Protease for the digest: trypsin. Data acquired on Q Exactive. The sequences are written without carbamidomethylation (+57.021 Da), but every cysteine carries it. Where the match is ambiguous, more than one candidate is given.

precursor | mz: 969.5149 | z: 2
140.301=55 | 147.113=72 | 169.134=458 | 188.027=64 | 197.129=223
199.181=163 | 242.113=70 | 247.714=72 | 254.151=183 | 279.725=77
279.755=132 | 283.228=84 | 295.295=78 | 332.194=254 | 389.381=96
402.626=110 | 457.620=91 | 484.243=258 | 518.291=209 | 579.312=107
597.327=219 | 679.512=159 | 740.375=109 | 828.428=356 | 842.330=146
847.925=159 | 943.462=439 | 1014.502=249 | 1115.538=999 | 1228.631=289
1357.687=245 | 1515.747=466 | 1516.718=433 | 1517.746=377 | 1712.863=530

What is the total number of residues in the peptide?
Peptide length = 18 residues.

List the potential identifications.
{"LIPVGTELTADYFSVGQK": "99%"}

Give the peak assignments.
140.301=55 [?] | 147.113=72 [y1] | 169.134=458 [internal PV-CO] | 188.027=64 [?] | 197.129=223 [internal PV]
199.181=163 [a2] | 242.113=70 [?] | 247.714=72 [?] | 254.151=183 [internal PVG] | 279.725=77 [?]
279.755=132 [?] | 283.228=84 [?] | 295.295=78 [?] | 332.194=254 [y3] | 389.381=96 [?]
402.626=110 [?] | 457.620=91 [?] | 484.243=258 [internal PVGTE] | 518.291=209 [y5] | 579.312=107 [?]
597.327=219 [internal PVGTEL] | 679.512=159 [?] | 740.375=109 [?] | 828.428=356 [y7] | 842.330=146 [?]
847.925=159 [y16-NH3^2+] | 943.462=439 [y8] | 1014.502=249 [y9] | 1115.538=999 [y10] | 1228.631=289 [y11]
1357.687=245 [y12] | 1515.747=466 [y14] | 1516.718=433 [?] | 1517.746=377 [?] | 1712.863=530 [?]

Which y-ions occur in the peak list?
y1, y3, y5, y7, y8, y9, y10, y11, y12 and y14.